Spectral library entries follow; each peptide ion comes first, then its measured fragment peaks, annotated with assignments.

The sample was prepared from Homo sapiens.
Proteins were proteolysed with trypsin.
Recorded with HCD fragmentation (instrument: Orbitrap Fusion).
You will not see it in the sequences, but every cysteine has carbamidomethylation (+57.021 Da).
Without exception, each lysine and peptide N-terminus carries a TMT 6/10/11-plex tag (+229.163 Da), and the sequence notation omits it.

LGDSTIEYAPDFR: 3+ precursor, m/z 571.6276
101.071 [39]
102.055 [118] = imm E
110.071 [47]
120.081 [60] = imm F
136.076 [497] = imm Y
173.460 [79]
175.119 [107] = y1
182.081 [105]
193.097 [45]
207.113 [39]
213.087 [51] = internal-PD
215.139 [39] = internal-TI
230.170 [123] = intact tag
239.102 [85]
243.134 [57] = internal-IE
248.181 [86]
265.118 [59]
267.637 [153] = y4^2+
305.160 [49] = y2-NH3
320.187 [34]
322.187 [906] = y2
334.184 [61]
343.188 [33]
343.254 [51] = b1
376.275 [132]
376.729 [37]
400.275 [43] = b2
437.214 [63] = y3
473.329 [34]
489.360 [53]
490.319 [122]
515.302 [245] = b3
517.240 [111] = y4-NH3
534.267 [468] = y4
584.324 [110] = b4-H2O
589.388 [66]
602.335 [222] = b4
605.304 [270] = y5
607.330 [80]
655.326 [34]
659.355 [104]
664.351 [337]
675.388 [202] = a5
685.372 [463] = b5-H2O
702.380 [40]
703.383 [999] = b5
727.390 [55]
749.440 [96]
768.368 [533] = y6
777.434 [221]
778.480 [39]
783.930 [47]
788.474 [84] = a6
798.457 [45] = b6-H2O
816.468 [270] = b6
848.462 [36]
879.401 [85] = y7-H2O
897.411 [475] = y7
905.493 [117]
917.514 [50] = a7
945.509 [470] = b7
962.516 [38]
1010.492 [49] = y8
1027.528 [39]
How sure: high

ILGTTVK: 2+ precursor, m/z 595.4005
110.071 [54]
173.149 [59]
173.455 [92]
173.464 [29]
175.119 [77]
176.159 [45]
188.160 [36]
229.167 [28]
230.170 [985] = intact tag
248.181 [46]
294.218 [32]
315.259 [449] = a1
342.270 [28]
343.254 [806] = b1
359.242 [31]
376.276 [459] = y1
415.280 [45]
428.342 [43] = a2
456.339 [429] = b2
472.304 [42]
475.344 [172] = y2
488.814 [42]
501.818 [35]
513.360 [142] = b3
515.817 [57]
545.306 [27]
573.387 [152]
576.393 [213] = y3
586.395 [172] = prec-H2O^2+
589.692 [36]
590.020 [82]
590.350 [52]
614.407 [148] = b4
649.397 [39]
677.441 [163] = y4
690.430 [41]
697.449 [38] = b5-H2O
699.923 [27]
713.922 [101]
715.456 [183] = b5
734.462 [705] = y5
749.439 [47]
755.443 [63]
796.515 [43] = b6-H2O
803.516 [34]
812.961 [83]
813.462 [170]
814.457 [212]
814.536 [66]
814.972 [176]
815.977 [179]
832.536 [70]
846.540 [40]
847.546 [999] = y6
956.524 [35]
960.630 [255]
991.651 [30]
1014.651 [49]
1016.666 [42]
1017.657 [47]
1031.669 [369]
1032.668 [732]
1034.675 [690]
1035.677 [866]
How sure: high

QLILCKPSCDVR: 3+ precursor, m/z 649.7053
158.092 [26] = y1-NH3
173.150 [17]
173.456 [45]
175.119 [188] = y1
230.170 [193] = intact tag
248.181 [32]
257.161 [34] = y2-NH3
274.174 [16]
274.187 [999] = y2
330.234 [46] = a1
331.218 [19]
358.229 [120] = b1
376.274 [17]
405.209 [56]
443.317 [23] = a2
460.149 [32] = internal-PSCD
471.313 [122] = b2
584.398 [113] = b3
589.845 [30]
590.347 [33]
593.891 [57]
607.889 [156] = b6^2+
619.367 [24]
625.812 [17] = y8^2+
635.006 [31]
643.696 [32] = prec-H2O^3+
644.363 [35]
682.354 [30] = y9^2+
697.482 [50] = b4
733.332 [91] = y6
738.898 [35] = y10^2+
757.890 [32]
758.391 [43]
771.419 [40]
771.919 [55]
779.946 [20] = b9^2+
791.956 [22]
795.440 [73] = y11^2+
801.472 [41]
808.409 [18]
808.914 [27]
817.408 [26]
828.948 [30] = b10-NH3^2+
836.960 [41]
837.461 [924] = b10^2+
857.508 [23] = b5
859.466 [36]
859.973 [45]
886.461 [21]
886.984 [53]
894.989 [88]
895.489 [208]
895.990 [265]
896.491 [337]
977.440 [35]
1058.651 [18]
1060.651 [21]
1090.517 [34]
1091.536 [20]
1203.607 [29]
1316.691 [34]
1363.702 [22] = y9
1515.785 [24]
1516.785 [42]
How sure: high

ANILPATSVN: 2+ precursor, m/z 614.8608
110.071 [58]
120.081 [31]
133.061 [109] = y1
136.076 [25]
141.102 [32] = internal-PA-CO
159.092 [17]
159.113 [35] = internal-SV-CO
169.097 [78] = internal-PA
171.077 [31]
173.455 [51]
173.465 [17]
175.119 [25]
187.108 [21] = internal-SV
215.102 [18] = y2-NH3
219.149 [19]
226.119 [22]
230.096 [13]
230.170 [112] = intact tag
232.129 [52] = y2
248.181 [31]
252.134 [95] = internal-PAT-H2O
270.145 [64] = internal-PAT
295.140 [29]
301.207 [19] = b1
321.156 [148]
321.213 [89]
339.166 [59]
357.177 [16] = internal-PATS
365.239 [15]
369.739 [60]
376.275 [52]
415.250 [82] = b2
430.229 [14]
433.297 [27]
438.235 [19]
440.260 [16]
473.328 [30]
481.290 [18]
490.292 [24]
500.340 [88] = a3
527.333 [14]
528.334 [397] = b3
550.763 [25]
571.366 [76]
576.354 [13]
582.365 [84]
588.300 [20] = y6
632.293 [17]
640.417 [44]
641.419 [999] = b4
699.354 [12]
723.424 [16]
781.512 [18] = a6
796.477 [28]
809.509 [115] = b6
842.911 [12]
866.524 [12]
892.552 [24] = b7-H2O
910.558 [43] = b7
961.566 [24]
963.465 [20]
979.578 [179] = b8-H2O
997.589 [57] = b8
1038.587 [14]
How sure: high